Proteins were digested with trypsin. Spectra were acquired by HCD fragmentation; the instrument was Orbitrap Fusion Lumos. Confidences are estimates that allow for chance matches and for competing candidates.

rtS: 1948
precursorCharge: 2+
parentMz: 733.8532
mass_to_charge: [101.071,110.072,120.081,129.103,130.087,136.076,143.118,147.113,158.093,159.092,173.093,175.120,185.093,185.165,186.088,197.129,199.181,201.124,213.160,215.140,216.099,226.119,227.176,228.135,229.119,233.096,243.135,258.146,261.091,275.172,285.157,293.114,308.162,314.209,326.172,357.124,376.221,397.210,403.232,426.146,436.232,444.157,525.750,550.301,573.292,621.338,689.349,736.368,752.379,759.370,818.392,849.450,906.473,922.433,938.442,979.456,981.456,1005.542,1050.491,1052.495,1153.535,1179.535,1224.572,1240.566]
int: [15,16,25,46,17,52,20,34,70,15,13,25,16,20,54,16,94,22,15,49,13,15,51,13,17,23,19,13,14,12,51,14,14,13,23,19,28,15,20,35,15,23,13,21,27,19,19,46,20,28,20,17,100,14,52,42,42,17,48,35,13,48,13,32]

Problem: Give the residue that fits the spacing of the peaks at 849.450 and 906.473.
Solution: They sit 57.023 apart, and that matches glycine (G) (residue mass 57.021).

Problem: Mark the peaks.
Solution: Q immonium 101.071, y1-H2O 129.103, y1-NH3 130.087, y1 147.113, a2 233.096, y2-NH3 258.146, b2 261.091, y2 275.172, b3-H2O 357.124, y3 376.221, b4-H2O 444.157, y6 736.368, y7 849.450, y8 906.473, y9 1005.542

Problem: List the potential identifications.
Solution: EMNSVGISC[+57.0215]ITQK 99%

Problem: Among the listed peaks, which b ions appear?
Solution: b2.

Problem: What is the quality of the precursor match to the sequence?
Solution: That is an error of +0.9 ppm, since the calculated m/z is 733.8525.

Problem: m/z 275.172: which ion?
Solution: The ion y2 gives the peak at m/z 275.172; it corresponds to the last 2 residues (QK), charge 1+.

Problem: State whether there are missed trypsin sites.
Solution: Zero.